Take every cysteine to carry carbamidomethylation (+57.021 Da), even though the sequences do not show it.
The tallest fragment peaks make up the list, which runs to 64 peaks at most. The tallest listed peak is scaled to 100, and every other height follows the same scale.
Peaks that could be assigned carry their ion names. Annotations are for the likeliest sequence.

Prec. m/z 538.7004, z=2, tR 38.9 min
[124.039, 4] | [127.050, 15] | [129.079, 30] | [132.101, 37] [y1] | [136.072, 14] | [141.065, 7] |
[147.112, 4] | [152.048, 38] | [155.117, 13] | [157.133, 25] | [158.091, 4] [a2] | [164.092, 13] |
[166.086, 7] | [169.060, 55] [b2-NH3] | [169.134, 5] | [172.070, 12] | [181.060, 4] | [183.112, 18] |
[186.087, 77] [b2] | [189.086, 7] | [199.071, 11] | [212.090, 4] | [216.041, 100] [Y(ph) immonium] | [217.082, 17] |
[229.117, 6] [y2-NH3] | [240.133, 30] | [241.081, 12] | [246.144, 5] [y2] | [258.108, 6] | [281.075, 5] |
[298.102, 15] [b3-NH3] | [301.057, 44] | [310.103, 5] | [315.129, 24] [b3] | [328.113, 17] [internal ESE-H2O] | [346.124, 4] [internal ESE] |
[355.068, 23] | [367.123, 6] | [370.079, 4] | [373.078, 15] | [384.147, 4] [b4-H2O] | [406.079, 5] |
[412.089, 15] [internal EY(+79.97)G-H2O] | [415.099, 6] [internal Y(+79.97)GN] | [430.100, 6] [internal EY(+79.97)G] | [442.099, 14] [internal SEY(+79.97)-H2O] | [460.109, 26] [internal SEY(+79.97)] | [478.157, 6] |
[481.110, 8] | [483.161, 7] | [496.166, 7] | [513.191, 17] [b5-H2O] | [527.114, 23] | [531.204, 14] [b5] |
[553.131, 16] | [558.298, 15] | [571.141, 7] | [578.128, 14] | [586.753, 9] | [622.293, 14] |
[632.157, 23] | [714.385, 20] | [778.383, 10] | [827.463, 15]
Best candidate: GQESEY(+79.97)GNI
ID confidence: 0.75
Could also be: GQES(+79.97)EYGNI, 0.20
Source protein: Tyrosine-protein phosphatase non-receptor type 6 (PTPN6, P29350)
Position in protein: 531-539
Species: Homo sapiens

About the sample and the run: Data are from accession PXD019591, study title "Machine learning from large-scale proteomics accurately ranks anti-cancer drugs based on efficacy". The sample derives from Homo sapiens. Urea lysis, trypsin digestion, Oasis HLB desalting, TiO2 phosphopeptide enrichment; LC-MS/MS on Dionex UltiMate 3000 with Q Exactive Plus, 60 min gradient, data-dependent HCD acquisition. Conditions of this sample: material: cancer cell line. The digest was prepared with trypsin. Measured on Q Exactive Plus.